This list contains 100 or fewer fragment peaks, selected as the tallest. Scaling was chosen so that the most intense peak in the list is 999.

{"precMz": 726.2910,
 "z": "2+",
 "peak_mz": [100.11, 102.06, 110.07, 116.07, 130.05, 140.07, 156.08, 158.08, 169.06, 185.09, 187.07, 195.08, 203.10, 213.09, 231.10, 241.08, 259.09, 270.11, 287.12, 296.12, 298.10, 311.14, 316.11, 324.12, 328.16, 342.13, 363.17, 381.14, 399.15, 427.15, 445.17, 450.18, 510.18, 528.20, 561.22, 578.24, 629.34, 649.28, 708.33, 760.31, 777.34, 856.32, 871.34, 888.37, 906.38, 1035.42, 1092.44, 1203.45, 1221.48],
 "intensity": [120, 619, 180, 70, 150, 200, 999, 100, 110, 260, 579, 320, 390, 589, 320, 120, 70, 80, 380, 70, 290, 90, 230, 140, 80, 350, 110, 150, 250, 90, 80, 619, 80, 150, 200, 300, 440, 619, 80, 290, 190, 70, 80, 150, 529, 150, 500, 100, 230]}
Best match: ETEGEEQAQYMH (confidence 99%)
Modified residues: none
Chemical formula: C59H86N16O25S
Precursor mass error: +0.3 ppm
Explained intensity: 78%
Backbone bonds with an ion: 10 of 11
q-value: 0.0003
Peak identities:
| m/z | ion |
|---|---|
| 156.08 | y1 |
| 287.12 | y2 |
| 450.18 | y3 |
| 578.24 | y4 |
| 649.28 | y5 |
| 777.34 | y6 |
| 906.38 | y7 |
| 1035.42 | y8 |
| 1092.44 | y9 |
| 1221.48 | y10 |
| 231.10 | b2 |
| 561.22 | y4-NH3 |
| 760.31 | y6-NH3 |
| 888.37 | y7-H2O |
| 213.09 | b2-H2O |
| 342.13 | b3-H2O |
| 399.15 | b4-H2O |
| 528.20 | b5-H2O |
| 856.32 | b8-H2O |
| 102.06 | a1 |
| 203.10 | a2 |
| 169.06 | int. EG-H2O |
| 187.07 | int. EG |
| 241.08 | int. EE-H2O |
| 259.09 | int. EE |
| 298.10 | int. EGE-H2O |
| 316.11 | int. EGE |
| 328.16 | int. QAQ |
| 363.17 | int. AQY |
| 110.07 | imm H |

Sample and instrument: Source organism: Mus musculus. The sample: material: brain. enzyme=trypsin. Spectra were acquired on Q Exactive.